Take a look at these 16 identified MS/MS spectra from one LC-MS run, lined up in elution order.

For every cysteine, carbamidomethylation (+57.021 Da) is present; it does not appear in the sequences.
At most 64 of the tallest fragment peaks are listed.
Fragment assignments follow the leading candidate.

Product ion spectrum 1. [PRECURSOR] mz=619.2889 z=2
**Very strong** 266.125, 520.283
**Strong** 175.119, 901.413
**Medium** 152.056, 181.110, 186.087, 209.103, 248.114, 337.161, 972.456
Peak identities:
| m/z | ion |
|---|---|
| 175.12 | y1+ |
| 520.28 | y4+ |
| 901.41 | y7+ |
| 972.46 | y8+ |
| 266.13 | b3+ |
| 337.16 | b4+ |
| 248.11 | b3-H2O+ |
| 181.11 | internal AH-CO |
| 209.10 | internal AH |
Best hit: GAHAHEDFPTR (very likely)
Calculated monoisotopic mass: 1236.5636 Da
Explained intensity: 93%
Protein match: Succinate dehydrogenase flavoprotein subunit (sdhA, Q5LXE8)
Species: Ruegeria pomeroyi
Measured neutral mass: 1236.563 Da
Residues the ladder does not order: G1-H3, H5-D7, F8-T10

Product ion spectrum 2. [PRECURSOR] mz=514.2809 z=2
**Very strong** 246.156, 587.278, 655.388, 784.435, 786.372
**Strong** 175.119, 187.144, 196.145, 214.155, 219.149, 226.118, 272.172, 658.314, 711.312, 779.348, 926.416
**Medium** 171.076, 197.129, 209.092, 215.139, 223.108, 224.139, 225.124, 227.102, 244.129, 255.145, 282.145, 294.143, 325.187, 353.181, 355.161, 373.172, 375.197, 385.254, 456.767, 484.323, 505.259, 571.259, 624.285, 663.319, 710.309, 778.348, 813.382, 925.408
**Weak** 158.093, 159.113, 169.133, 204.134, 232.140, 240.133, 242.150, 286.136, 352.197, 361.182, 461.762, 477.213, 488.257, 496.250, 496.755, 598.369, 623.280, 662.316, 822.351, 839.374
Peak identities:
| m/z | ion |
|---|---|
| 175.12 | y1+ |
| 272.17 | y2+ |
| 385.25 | y3+ |
| 484.32 | y4+ |
| 598.37 | y5+ |
| 655.39 | y6+ |
| 784.44 | y7+ |
| 456.77 | y8++ |
| 244.13 | b2+ |
| 373.17 | b3+ |
| 158.09 | y1-NH3+ |
| 255.15 | y2-NH3+ |
| 226.12 | b2-H2O+ |
| 227.10 | b2-NH3+ |
| 355.16 | b3-H2O+ |
Best hit: DKEGNVIPR (near certain)
Calculated monoisotopic mass: 1026.5458 Da
Explained intensity: 32%
Protein match: Sulfur oxidation Z protein (soxZ, Q5LUQ8)
Species: Ruegeria pomeroyi
Measured neutral mass: 1026.547 Da
Residues the ladder does not order: none
Another precursor seems to contribute: QLGAAPDEAR/2 at m/z 514.26, with b2+ 242.15, y2+ 246.16, y3+ 375.20, y5+ 587.28, y6+ 658.31, y8+ 786.37

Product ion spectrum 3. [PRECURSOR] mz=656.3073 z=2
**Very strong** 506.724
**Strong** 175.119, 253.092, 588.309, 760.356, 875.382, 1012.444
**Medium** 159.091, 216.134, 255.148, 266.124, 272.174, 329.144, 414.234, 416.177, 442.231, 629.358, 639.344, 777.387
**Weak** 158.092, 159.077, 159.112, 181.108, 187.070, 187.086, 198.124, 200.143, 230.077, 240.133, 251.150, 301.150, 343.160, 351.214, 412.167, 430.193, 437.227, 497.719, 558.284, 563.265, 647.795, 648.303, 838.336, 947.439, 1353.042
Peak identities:
| m/z | ion |
|---|---|
| 175.12 | y1+ |
| 588.31 | y5+ |
| 760.36 | y7+ |
| 875.38 | y8+ |
| 1012.44 | y9+ |
| 506.72 | y9++ |
| 563.27 | y10++ |
| 437.23 | b3+ |
| 158.09 | y1-NH3+ |
| 497.72 | y9-H2O++ |
| 272.17 | a2+ |
| 647.80 | parent-NH3++ |
| 230.08 | internal GDG |
| 251.15 | internal LH |
| 253.09 | internal HD |
| 343.16 | internal GDGL |
| 159.09 | immonium W |
Best hit: WLHDGDGLQDR (near certain)
Calculated monoisotopic mass: 1310.6004 Da
Explained intensity: 64%
Protein match: Methionine--tRNA ligase (metG, Q5LTL1)
Species: Ruegeria pomeroyi
Measured neutral mass: 1310.600 Da
Residues the ladder does not order: G5-D6, G7-D10

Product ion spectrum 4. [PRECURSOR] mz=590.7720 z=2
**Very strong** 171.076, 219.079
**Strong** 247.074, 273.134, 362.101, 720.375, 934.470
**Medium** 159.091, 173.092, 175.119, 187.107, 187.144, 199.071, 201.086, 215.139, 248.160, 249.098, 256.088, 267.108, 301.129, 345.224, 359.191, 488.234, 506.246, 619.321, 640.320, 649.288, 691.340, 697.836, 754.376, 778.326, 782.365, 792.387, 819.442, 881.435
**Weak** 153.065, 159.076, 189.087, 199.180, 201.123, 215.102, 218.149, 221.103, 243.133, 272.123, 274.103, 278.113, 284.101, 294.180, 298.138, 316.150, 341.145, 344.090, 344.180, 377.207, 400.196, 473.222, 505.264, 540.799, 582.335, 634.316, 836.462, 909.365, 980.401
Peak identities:
| m/z | ion |
|---|---|
| 248.16 | y2+ |
| 377.21 | y3+ |
| 506.25 | y4+ |
| 619.32 | y5+ |
| 720.38 | y6+ |
| 819.44 | y7+ |
| 934.47 | y8+ |
| 247.07 | b2+ |
| 362.10 | b3+ |
| 359.19 | y3-H2O+ |
| 488.23 | y4-H2O+ |
| 344.09 | b3-H2O+ |
| 219.08 | a2+ |
| 187.11 | internal DV-CO |
| 187.14 | internal TI-CO |
| 201.12 | internal VT |
| 215.10 | internal DV |
| 215.14 | internal TI |
| 243.13 | internal IE |
| 298.14 | internal DVT-H2O |
| 316.15 | internal DVT |
| 344.18 | internal TIE |
| 473.22 | internal TIEE |
Best hit: DMDVTIEETK (near certain)
Calculated monoisotopic mass: 1179.5329 Da
Explained intensity: 48%
Protein match: Lipoprotein (SPO1906, Q5LS63)
Species: Ruegeria pomeroyi
Measured neutral mass: 1179.529 Da
Residues the ladder does not order: D1-M2, T9-K10
Another precursor seems to contribute: DTGITGPQDFK/2 at m/z 589.79, with b3+ 274.10, y2+ 294.18, y5+ 634.32, y6+ 691.34, y7+ 792.39

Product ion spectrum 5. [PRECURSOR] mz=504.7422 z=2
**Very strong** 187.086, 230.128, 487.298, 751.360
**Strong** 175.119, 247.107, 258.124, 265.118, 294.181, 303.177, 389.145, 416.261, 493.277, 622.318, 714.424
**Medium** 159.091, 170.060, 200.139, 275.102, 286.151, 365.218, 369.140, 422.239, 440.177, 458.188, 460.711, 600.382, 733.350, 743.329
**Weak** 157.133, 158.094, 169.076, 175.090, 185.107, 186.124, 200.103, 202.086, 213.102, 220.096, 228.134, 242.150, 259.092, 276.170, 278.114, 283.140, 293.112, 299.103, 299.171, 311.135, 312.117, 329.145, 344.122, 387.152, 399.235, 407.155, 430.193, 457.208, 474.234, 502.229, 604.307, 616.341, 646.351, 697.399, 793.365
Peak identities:
| m/z | ion |
|---|---|
| 294.18 | y2+ |
| 365.22 | y3+ |
| 422.24 | y4+ |
| 493.28 | y5+ |
| 622.32 | y6+ |
| 751.36 | y7+ |
| 258.12 | b2+ |
| 276.17 | y2-H2O+ |
| 604.31 | y6-H2O+ |
| 733.35 | y7-H2O+ |
| 460.71 | y8-NH3++ |
| 230.13 | a2+ |
| 200.10 | internal AGA |
| 329.15 | internal EAGA |
| 387.15 | internal EEAG |
| 159.09 | immonium W |
Best hit: AWEEAGAFK (near certain)
Calculated monoisotopic mass: 1007.4712 Da
Explained intensity: 36%
Protein match: Valine--tRNA ligase (valS, Q5LP30)
Species: Ruegeria pomeroyi
Measured neutral mass: 1007.470 Da
Residues the ladder does not order: A1-W2, F8-K9
Another precursor seems to contribute: EYNLALGAR/2 at m/z 503.77, with y1+ 175.12, b2+ 293.11, y3+ 303.18, b3+ 407.16, y4+ 416.26, y5+ 487.30, y6+ 600.38, y7+ 714.42

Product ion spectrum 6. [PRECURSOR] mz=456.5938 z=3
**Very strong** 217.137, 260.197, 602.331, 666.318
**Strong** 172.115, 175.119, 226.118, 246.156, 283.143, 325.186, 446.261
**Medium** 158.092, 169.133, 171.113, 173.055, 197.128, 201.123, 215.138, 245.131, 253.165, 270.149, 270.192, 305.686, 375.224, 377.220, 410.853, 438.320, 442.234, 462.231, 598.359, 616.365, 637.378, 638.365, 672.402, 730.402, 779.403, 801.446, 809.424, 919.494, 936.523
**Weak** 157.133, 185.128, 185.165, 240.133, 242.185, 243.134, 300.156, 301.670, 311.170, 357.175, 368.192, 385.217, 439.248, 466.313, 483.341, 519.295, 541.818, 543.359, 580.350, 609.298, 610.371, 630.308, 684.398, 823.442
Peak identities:
| m/z | ion |
|---|---|
| 260.20 | y2+ |
| 375.22 | y3+ |
| 446.26 | y4+ |
| 616.37 | y6+ |
| 730.40 | y7+ |
| 541.82 | y10++ |
| 598.36 | y11++ |
| 173.06 | b2+ |
| 442.23 | b4+ |
| 270.15 | b5++ |
| 638.37 | b6+ |
| 809.42 | b8+ |
| 242.19 | y2-H2O+ |
| 311.17 | b6-NH3++ |
| 368.19 | b7-NH3++ |
| 602.33 | b12-H2O++ |
| 300.16 | internal LAD |
| 357.18 | internal GLAD |
| 385.22 | internal DLR |
| 466.31 | internal LRPV |
Best hit: GDLRPVNGLADIK (near certain)
Calculated monoisotopic mass: 1366.7569 Da
Explained intensity: 31%
Protein match: Adenylate kinase (adk-1, Q5LW36)
Species: Ruegeria pomeroyi
Measured neutral mass: 1366.760 Da
Residues the ladder does not order: G1-D2, I12-K13

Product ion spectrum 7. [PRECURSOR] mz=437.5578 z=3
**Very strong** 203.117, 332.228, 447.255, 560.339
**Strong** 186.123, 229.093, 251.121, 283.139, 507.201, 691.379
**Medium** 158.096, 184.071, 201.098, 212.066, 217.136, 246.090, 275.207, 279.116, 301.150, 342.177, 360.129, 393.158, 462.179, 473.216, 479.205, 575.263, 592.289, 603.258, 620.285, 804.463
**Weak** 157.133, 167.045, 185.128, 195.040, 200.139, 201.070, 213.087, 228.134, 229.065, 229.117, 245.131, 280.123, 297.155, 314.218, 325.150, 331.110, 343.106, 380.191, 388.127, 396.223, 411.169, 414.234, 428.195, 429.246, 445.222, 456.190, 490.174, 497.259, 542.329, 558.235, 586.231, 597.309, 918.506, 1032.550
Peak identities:
| m/z | ion |
|---|---|
| 275.21 | y2+ |
| 332.23 | y3+ |
| 447.26 | y4+ |
| 560.34 | y5+ |
| 691.38 | y6+ |
| 804.46 | y7+ |
| 918.51 | y8+ |
| 1032.55 | y9+ |
| 279.12 | b2+ |
| 393.16 | b3+ |
| 507.20 | b4+ |
| 620.29 | b5+ |
| 314.22 | y3-H2O+ |
| 429.25 | y4-H2O+ |
| 542.33 | y5-H2O+ |
| 490.17 | b4-NH3+ |
| 603.26 | b5-NH3+ |
| 251.12 | a2+ |
| 479.21 | a4+ |
| 592.29 | a5+ |
| 186.12 | internal GK |
| 200.14 | internal NL-CO |
| 201.10 | internal NN-CO |
| 217.14 | internal LM-CO |
| 228.13 | internal NL |
| 229.09 | internal NN |
| 229.12 | internal ID |
| 245.13 | internal LM |
| 246.09 | internal MN |
| 301.15 | internal DGK |
| 342.18 | internal NNL |
| 414.23 | internal IDGK |
| 473.22 | internal MNNL |
Best hit: FMNNLMIDGKK (near certain)
Calculated monoisotopic mass: 1309.6523 Da
Explained intensity: 69%
Protein match: Small ribosomal subunit protein uS7 (rpsG, Q5LMR3)
Species: Ruegeria pomeroyi
Measured neutral mass: 1309.652 Da
Residues the ladder does not order: F1-M2

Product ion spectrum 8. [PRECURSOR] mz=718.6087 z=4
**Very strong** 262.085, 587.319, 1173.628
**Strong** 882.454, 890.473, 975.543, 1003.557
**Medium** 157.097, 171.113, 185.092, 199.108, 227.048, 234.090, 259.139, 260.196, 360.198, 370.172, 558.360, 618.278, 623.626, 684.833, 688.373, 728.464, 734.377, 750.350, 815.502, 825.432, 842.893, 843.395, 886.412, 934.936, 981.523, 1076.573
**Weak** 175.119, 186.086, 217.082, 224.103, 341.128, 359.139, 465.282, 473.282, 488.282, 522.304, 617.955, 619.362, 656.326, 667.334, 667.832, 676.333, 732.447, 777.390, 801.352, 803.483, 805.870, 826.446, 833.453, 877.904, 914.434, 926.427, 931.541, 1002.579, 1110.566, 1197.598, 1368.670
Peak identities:
| m/z | ion |
|---|---|
| 175.12 | y1+ |
| 360.20 | y4+ |
| 473.28 | y5+ |
| 688.37 | y7+ |
| 825.43 | y8+ |
| 882.45 | y9+ |
| 981.52 | y10+ |
| 1110.57 | y11+ |
| 1197.60 | y12+ |
| 656.33 | y13++ |
| 1368.67 | y14+ |
| 684.83 | y14++ |
| 750.35 | y15++ |
| 842.89 | y17++ |
| 886.41 | y18++ |
| 934.94 | y19++ |
| 623.63 | y19+++ |
| 465.28 | b4+ |
| 522.30 | b5+ |
| 619.36 | b6+ |
| 734.38 | b7+ |
| 833.45 | b8+ |
| 890.47 | b9+ |
| 1003.56 | b10+ |
| 805.87 | y16-NH3++ |
| 877.90 | y18-NH3++ |
| 926.43 | y19-NH3++ |
| 157.10 | internal VG |
| 171.11 | internal GL |
| 185.09 | internal PS |
| 186.09 | internal GQ |
| 217.08 | internal SE |
| 370.17 | internal PSGQ |
| 843.40 | y17++ isotope |
Best hit: LITHGPDVGLPSGQMGNSEVGHTNIGAGR (near certain)
Calculated monoisotopic mass: 2870.4093 Da
Explained intensity: 49%
Protein match: 2,3-bisphosphoglycerate-independent phosphoglycerate mutase (gpmI, Q5LLW1)
Species: Ruegeria pomeroyi
Measured neutral mass: 2870.406 Da
Residues the ladder does not order: L1-H4, G13-Q14, T23-N24, G26-G28
Another precursor seems to contribute: TCPTCSGLGQIIK/2 at m/z 717.85, with y2+ 260.20, b2+ 262.09, b3+ 359.14, y5+ 558.36, y7+ 728.46, y8+ 815.50, y10+ 1076.57, y11+ 1173.63

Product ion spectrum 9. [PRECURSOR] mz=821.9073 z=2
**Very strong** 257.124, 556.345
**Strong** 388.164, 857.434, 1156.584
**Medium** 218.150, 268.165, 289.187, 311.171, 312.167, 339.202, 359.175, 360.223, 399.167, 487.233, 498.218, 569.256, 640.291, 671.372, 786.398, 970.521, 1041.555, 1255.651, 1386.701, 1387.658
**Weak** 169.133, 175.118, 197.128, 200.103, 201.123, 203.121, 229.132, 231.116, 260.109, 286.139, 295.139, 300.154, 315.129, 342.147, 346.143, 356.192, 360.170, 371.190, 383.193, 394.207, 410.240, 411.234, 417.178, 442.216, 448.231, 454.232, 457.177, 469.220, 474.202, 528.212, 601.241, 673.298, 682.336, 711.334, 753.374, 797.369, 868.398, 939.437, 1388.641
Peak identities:
| m/z | ion |
|---|---|
| 218.15 | y2+ |
| 289.19 | y3+ |
| 360.22 | y4+ |
| 556.35 | y6+ |
| 671.37 | y7+ |
| 786.40 | y8+ |
| 970.52 | y10+ |
| 1041.56 | y11+ |
| 1156.58 | y12+ |
| 1255.65 | y13+ |
| 1386.70 | y14+ |
| 257.12 | b3+ |
| 388.16 | b4+ |
| 487.23 | b5+ |
| 673.30 | b7+ |
| 201.12 | y2-NH3+ |
| 469.22 | b5-H2O+ |
| 229.13 | a3+ |
| 360.17 | a4+ |
| 169.13 | internal PV-CO |
| 197.13 | internal PV |
| 200.10 | internal AQ |
| 203.12 | internal MV-CO |
| 231.12 | internal MV |
| 268.17 | internal PVA |
| 286.14 | internal VDA |
| 300.15 | internal DAL |
| 339.20 | internal PVAA |
| 346.14 | internal MVD |
| 359.18 | internal QMV |
| 371.19 | internal DALA |
| 383.19 | internal DPVA |
| 410.24 | internal PVAAA |
| 417.18 | internal MVDA |
| 474.20 | internal QMVD |
Best hit: GAQMVDALADDPVAAAK (near certain)
Calculated monoisotopic mass: 1641.8032 Da
Explained intensity: 70%
Protein match: Fatty oxidation complex, alpha subunit (fabJ-1, Q5LPC8)
Species: Ruegeria pomeroyi
Measured neutral mass: 1641.800 Da
Residues the ladder does not order: G1-Q3, L8-A9, P12-V13, A16-K17

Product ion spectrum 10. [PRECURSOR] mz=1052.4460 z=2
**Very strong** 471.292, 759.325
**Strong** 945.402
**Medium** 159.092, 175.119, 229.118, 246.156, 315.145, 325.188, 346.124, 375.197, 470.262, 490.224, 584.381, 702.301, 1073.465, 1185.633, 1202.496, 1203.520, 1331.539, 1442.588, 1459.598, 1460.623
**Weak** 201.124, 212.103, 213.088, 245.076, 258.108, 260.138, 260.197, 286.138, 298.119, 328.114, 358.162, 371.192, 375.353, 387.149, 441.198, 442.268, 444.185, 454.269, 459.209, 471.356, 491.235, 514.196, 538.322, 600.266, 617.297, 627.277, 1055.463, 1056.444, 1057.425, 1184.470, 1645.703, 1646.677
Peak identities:
| m/z | ion |
|---|---|
| 175.12 | y1+ |
| 246.16 | y2+ |
| 375.20 | y3+ |
| 490.22 | y4+ |
| 702.30 | y6+ |
| 759.33 | y7+ |
| 945.40 | y8+ |
| 1073.47 | y9+ |
| 1202.50 | y10+ |
| 1331.54 | y11+ |
| 1459.60 | y12+ |
| 1645.70 | y13+ |
| 229.12 | b2+ |
| 358.16 | b3+ |
| 459.21 | b4+ |
| 1055.46 | y9-H2O+ |
| 1056.44 | y9-NH3+ |
| 1442.59 | y12-NH3+ |
| 441.20 | b4-H2O+ |
| 627.28 | b5-H2O+ |
| 201.12 | a2+ |
| 213.09 | internal PD |
| 245.08 | internal DE |
| 258.11 | internal QE |
| 315.15 | internal WQ |
| 328.11 | internal PDD |
| 346.12 | internal DET |
| 387.15 | internal QEE |
| 444.19 | internal WQE |
| 159.09 | immonium W |
Best hit: LDETWQEEQWGPDDEAR (near certain)
Calculated monoisotopic mass: 2102.8817 Da
Explained intensity: 62%
Protein match: ATPase (SPO0518, Q5LW25)
Species: Ruegeria pomeroyi
Measured neutral mass: 2102.877 Da
Residues the ladder does not order: L1-D2, P12-D13

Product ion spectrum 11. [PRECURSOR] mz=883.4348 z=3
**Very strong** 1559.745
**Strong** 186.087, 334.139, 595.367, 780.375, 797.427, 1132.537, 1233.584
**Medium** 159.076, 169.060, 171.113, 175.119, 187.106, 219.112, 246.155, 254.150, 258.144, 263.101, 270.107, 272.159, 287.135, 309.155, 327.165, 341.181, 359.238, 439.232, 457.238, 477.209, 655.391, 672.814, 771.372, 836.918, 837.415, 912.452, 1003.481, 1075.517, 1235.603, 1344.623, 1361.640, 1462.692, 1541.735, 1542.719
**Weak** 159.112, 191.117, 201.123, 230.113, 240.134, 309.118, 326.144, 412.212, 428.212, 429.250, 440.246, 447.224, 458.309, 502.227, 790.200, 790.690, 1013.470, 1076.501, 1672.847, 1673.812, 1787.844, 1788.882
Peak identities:
| m/z | ion |
|---|---|
| 175.12 | y1+ |
| 246.16 | y2+ |
| 359.24 | y3+ |
| 458.31 | y4+ |
| 595.37 | y5+ |
| 797.43 | y7+ |
| 912.45 | y8+ |
| 1075.52 | y9+ |
| 1132.54 | y10+ |
| 1233.58 | y11+ |
| 1361.64 | y12+ |
| 1462.69 | y13+ |
| 1559.75 | y14+ |
| 780.38 | y14++ |
| 836.92 | y15++ |
| 1787.84 | y16+ |
| 1003.48 | y18++ |
| 186.09 | b2+ |
| 287.14 | b3+ |
| 457.24 | b5+ |
| 1344.62 | y12-NH3+ |
| 672.81 | y12-NH3++ |
| 1541.74 | y14-H2O+ |
| 1542.72 | y14-NH3+ |
| 771.37 | y14-H2O++ |
| 169.06 | b2-NH3+ |
| 270.11 | b3-NH3+ |
| 326.14 | b4-H2O+ |
| 439.23 | b5-H2O+ |
| 159.08 | internal TG |
| 159.11 | internal SV-CO |
| 171.11 | internal GL |
| 187.11 | internal SV |
| 191.12 | internal AF-CO |
| 201.12 | internal LS |
| 219.11 | internal AF |
| 230.11 | internal QT |
| 240.13 | internal GLS-H2O |
| 254.15 | internal TGL-H2O |
| 258.14 | internal GLS |
| 263.10 | internal FD |
| 272.16 | internal TGL |
| 309.16 | internal PTQ-H2O |
| 327.17 | internal PTQ |
| 334.14 | internal AFD |
| 428.21 | internal PTQT |
| 447.22 | internal AFDL |
| 837.42 | y15++ isotope |
Best hit: GQTGLSVAFDLPTQTGYDSDHVLAR (near certain)
Calculated monoisotopic mass: 2647.2878 Da
Explained intensity: 86%
Protein match: Methylmalonyl-CoA mutase (SPO0368, Q5LXF8)
Species: Ruegeria pomeroyi
Measured neutral mass: 2647.283 Da
Residues the ladder does not order: G1-Q2, G4-L5, S6-V7, A8-F9, S19-D20

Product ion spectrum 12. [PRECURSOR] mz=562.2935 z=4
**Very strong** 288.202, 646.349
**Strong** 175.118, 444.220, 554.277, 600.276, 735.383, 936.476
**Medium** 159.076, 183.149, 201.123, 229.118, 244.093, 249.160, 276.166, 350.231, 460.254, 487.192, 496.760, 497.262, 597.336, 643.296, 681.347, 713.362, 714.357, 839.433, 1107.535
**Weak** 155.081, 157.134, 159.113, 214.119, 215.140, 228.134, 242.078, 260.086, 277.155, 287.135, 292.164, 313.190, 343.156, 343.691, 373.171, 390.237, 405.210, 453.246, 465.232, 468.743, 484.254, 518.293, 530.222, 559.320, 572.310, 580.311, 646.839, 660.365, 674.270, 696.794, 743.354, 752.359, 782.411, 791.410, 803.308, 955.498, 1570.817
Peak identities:
| m/z | ion |
|---|---|
| 175.12 | y1+ |
| 444.22 | y4+ |
| 572.31 | y5+ |
| 735.38 | y6+ |
| 453.25 | y8++ |
| 496.76 | y9++ |
| 1107.54 | y10+ |
| 554.28 | y10++ |
| 487.19 | b4+ |
| 600.28 | b5+ |
| 713.36 | b6+ |
| 955.50 | b8+ |
| 159.08 | a2+ |
| 242.08 | internal DSG-H2O |
| 260.09 | internal DSG |
| 373.17 | internal IDSG |
| 497.26 | y9++ isotope |
Best hit: DAYHLILEAIDSGIYKPGDR (near certain)
Calculated monoisotopic mass: 2245.1379 Da
Explained intensity: 35%
Protein match: Transcriptional regulator, GntR family (SPO1375, Q5LTN8)
Species: Ruegeria pomeroyi
Measured neutral mass: 2245.145 Da
Residues the ladder does not order: D1-H4, L7-E8, A9-I10, G13-I14, P17-D19
Another precursor seems to contribute: VNVGNIIGAVENMPGTYLETR/4 at m/z 562.54, with b2+ 214.12, y2+ 276.17, y3+ 405.21, b5+ 484.25, y4+ 518.29, b6+ 597.34, y8+ 936.48

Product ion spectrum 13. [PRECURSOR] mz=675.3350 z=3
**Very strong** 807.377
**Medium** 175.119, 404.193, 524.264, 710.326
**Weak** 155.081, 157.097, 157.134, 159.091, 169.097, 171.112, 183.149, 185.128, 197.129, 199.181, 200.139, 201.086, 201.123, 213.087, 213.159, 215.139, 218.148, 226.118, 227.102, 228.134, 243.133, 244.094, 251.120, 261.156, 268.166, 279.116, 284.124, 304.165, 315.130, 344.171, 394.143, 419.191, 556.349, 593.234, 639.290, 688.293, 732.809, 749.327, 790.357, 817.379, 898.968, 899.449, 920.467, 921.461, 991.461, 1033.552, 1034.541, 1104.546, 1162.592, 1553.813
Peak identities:
| m/z | ion |
|---|---|
| 175.12 | y1+ |
| 524.26 | y3+ |
| 639.29 | y4+ |
| 710.33 | y5+ |
| 807.38 | y6+ |
| 404.19 | y6++ |
| 920.47 | y7+ |
| 1033.55 | y8+ |
| 1162.59 | y9+ |
| 157.10 | b2+ |
| 304.17 | b3+ |
| 749.33 | b7+ |
| 991.46 | b9+ |
| 1104.55 | b10+ |
| 344.17 | y2-NH3+ |
| 790.36 | y6-NH3+ |
| 157.13 | internal AL-CO |
| 169.10 | internal PA |
| 185.13 | internal AL |
| 215.14 | internal LE-CO |
| 243.13 | internal LE |
| 244.09 | internal DQ |
| 251.12 | internal FM-CO |
| 279.12 | internal FM |
| 284.12 | internal PAD |
| 315.13 | internal DQA |
| 394.14 | internal FMD |
| 159.09 | immonium W |
Best hit: GVFMDQALEILPADYWR (near certain)
Calculated monoisotopic mass: 2022.9873 Da
Explained intensity: 78%
Protein match: Methionine--tRNA ligase (metG, Q5LTL1)
Species: Ruegeria pomeroyi
Measured neutral mass: 2022.983 Da
Residues the ladder does not order: G1-V2, M4-A7, Y15-W16

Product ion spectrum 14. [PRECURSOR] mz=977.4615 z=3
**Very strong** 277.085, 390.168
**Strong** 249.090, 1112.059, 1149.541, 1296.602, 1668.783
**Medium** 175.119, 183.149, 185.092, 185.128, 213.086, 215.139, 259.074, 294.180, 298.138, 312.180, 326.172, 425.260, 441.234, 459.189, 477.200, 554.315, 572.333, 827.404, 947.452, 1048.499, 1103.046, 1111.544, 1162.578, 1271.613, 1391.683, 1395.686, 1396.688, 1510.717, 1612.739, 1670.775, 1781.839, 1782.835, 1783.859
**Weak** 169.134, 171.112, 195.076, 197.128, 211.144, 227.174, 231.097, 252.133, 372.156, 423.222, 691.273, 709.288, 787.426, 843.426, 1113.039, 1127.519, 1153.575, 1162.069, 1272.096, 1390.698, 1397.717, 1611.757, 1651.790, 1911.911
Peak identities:
| m/z | ion |
|---|---|
| 175.12 | y1+ |
| 312.18 | y2+ |
| 425.26 | y3+ |
| 572.33 | y4+ |
| 787.43 | y6+ |
| 947.45 | y7+ |
| 1048.50 | y8+ |
| 1149.54 | y9+ |
| 1296.60 | y10+ |
| 1395.69 | y11+ |
| 1510.72 | y12+ |
| 1611.76 | y13+ |
| 1668.78 | y14+ |
| 1111.54 | y19++ |
| 1162.07 | y20++ |
| 277.09 | b2+ |
| 390.17 | b3+ |
| 477.20 | b4+ |
| 709.29 | b6+ |
| 1781.84 | b16+ |
| 554.32 | y4-H2O+ |
| 1103.05 | y19-NH3++ |
| 1153.58 | y20-NH3++ |
| 213.09 | b2-CH4SO+ |
| 259.07 | b2-H2O+ |
| 326.17 | b3-CH4SO+ |
| 372.16 | b3-H2O+ |
| 459.19 | b4-H2O+ |
| 691.27 | b6-H2O+ |
| 249.09 | a2+ |
| 171.11 | internal LG |
| 183.15 | internal PL-CO |
| 197.13 | internal LT-H2O |
| 211.14 | internal PL |
| 215.14 | internal LT |
| 231.10 | internal TE |
| 441.23 | internal PLTE |
| 1162.58 | y20++ isotope |
| 1396.69 | y11+ isotope |
| 1782.84 | b16+ isotope |
Best hit: M(ox)EISMTPLTELGTDVFTTCNTFLHR (near certain)
Calculated monoisotopic mass: 2929.3660 Da
Explained intensity: 75%
Protein match: Cytochrome c domain-containing protein (SPOA0039, Q5LLJ8)
Species: Ruegeria pomeroyi
Measured neutral mass: 2929.363 Da
Residues the ladder does not order: M1-E2, P7-L11, N20-T21

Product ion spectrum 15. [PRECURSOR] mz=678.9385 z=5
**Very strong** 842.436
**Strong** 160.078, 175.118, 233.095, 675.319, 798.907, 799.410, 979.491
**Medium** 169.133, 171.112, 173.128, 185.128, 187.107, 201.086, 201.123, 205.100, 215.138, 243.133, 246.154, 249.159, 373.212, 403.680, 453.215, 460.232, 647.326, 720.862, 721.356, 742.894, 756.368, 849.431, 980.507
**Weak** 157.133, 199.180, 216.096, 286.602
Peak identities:
| m/z | ion |
|---|---|
| 175.12 | y1+ |
| 460.23 | y4+ |
| 842.44 | y7+ |
| 979.49 | y8+ |
| 647.33 | y11++ |
| 720.86 | y12++ |
| 798.91 | y14++ |
| 849.43 | y15++ |
| 233.10 | b2+ |
| 205.10 | a2+ |
| 173.13 | internal TV-CO |
| 201.12 | internal TV |
| 215.14 | internal LT |
| 216.10 | internal TN |
| 799.41 | y14++ isotope |
Best hit: MTPEQWHQVIDTNLTGVFNTVHPVWPGMR (very likely)
Calculated monoisotopic mass: 3389.6438 Da
Explained intensity: 56%
Protein match: Acetoacetyl-CoA reductase (phbB, Q5LXA9)
Species: Ruegeria pomeroyi
Measured neutral mass: 3389.656 Da
Residues the ladder does not order: M1-T2, P3-L14, G16-V17, N19-V21, P23-W25, P26-M28

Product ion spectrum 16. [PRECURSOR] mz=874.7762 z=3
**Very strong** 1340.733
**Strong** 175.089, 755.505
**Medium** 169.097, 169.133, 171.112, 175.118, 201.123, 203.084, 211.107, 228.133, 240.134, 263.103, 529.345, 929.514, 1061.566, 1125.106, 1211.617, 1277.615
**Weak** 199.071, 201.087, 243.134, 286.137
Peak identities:
| m/z | ion |
|---|---|
| 175.12 | y1+ |
| 529.35 | y5+ |
| 755.51 | y7+ |
| 1340.73 | y13+ |
| 929.51 | y17++ |
| 203.08 | b2+ |
| 175.09 | a2+ |
| 171.11 | internal AV |
| 243.13 | internal LE |
| 263.10 | internal FD |
Best hit: AMGDGAFDFLEKPCAAADLLAVIAR (very likely)
Calculated monoisotopic mass: 2621.2982 Da
Explained intensity: 60%
Protein match: C4-dicarboxylate transport transcriptional regulatory protein (SPO2629, Q5LQ67)
Species: Ruegeria pomeroyi
Measured neutral mass: 2621.307 Da
Residues the ladder does not order: A1-M2, G3-D8, F9-K12, P13-D18, A21-A24

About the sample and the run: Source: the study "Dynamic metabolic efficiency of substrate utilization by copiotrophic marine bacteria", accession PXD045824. The study covers Alteromonas macleodii and Ruegeria pomeroyi DSS-3. Experimental condition: strain: DSS-3; material: cells; medium: acetate. Proteolysis: trypsin. Data were collected on Orbitrap Fusion.